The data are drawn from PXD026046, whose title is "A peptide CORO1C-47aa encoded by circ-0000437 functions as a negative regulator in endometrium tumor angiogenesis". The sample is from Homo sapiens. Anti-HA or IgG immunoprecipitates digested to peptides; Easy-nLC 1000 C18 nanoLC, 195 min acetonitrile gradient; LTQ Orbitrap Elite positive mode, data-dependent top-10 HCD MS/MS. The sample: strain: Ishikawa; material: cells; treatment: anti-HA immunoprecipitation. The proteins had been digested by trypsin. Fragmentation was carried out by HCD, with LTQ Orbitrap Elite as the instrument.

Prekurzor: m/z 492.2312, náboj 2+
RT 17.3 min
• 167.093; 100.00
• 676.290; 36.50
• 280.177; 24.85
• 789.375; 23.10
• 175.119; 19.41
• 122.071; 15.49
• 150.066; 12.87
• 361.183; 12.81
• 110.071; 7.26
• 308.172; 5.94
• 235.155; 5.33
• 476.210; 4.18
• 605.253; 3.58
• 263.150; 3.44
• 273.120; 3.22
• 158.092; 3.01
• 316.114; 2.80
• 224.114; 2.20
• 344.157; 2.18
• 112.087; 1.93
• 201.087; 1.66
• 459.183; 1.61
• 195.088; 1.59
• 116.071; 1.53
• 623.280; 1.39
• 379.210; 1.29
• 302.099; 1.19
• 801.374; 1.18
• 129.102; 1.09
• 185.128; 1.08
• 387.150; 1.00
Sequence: (cam)-HIAEDADR (0.75); else H(cam)IAEDADR (0.15)
Protein: Tropomyosin alpha-1 chain (TPM1, P09493)
Protein's organism: Homo sapiens
Precursor neutral mass: 982.448 Da
Fragment annotation (first sequence): 110.07 = H immonium | 112.09 = R-NH3 immonium | 158.09 = y1-NH3 | 167.09 = a1 | 175.12 = y1 | 185.13 = int(IA) | 195.09 = b1 | 201.09 = int(AE) | 273.12 = y2-NH3 | 280.18 = a2 | 302.10 = int(DAD) | 308.17 = b2 | 316.11 = int(AED) | 344.16 = y3-NH3 | 361.18 = y3 | 379.21 = b3 | 387.15 = int(AEDA) | 459.18 = y4-NH3 | 476.21 = y4 | 605.25 = y5 | 623.28 = b5 | 676.29 = y6 | 789.38 = y7